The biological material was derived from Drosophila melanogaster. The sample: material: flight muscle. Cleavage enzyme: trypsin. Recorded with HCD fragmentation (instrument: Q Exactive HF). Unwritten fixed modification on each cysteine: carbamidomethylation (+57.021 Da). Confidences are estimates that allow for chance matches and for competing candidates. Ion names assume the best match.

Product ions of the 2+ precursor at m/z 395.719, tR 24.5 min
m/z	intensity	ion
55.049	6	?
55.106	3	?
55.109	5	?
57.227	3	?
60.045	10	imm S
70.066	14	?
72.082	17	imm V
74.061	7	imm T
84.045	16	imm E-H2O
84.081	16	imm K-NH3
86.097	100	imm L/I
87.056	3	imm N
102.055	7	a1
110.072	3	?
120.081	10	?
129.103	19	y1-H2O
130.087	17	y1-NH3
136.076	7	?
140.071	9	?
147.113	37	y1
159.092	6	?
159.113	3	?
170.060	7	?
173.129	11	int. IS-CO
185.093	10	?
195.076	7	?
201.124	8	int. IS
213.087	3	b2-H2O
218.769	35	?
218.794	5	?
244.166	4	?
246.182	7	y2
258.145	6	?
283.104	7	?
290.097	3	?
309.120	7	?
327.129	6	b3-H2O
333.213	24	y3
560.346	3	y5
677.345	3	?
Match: ETNISVK
Probability: 80%
Not ruled out: LSSDLQK (15%)
Precursor neutral mass: 789.423 Da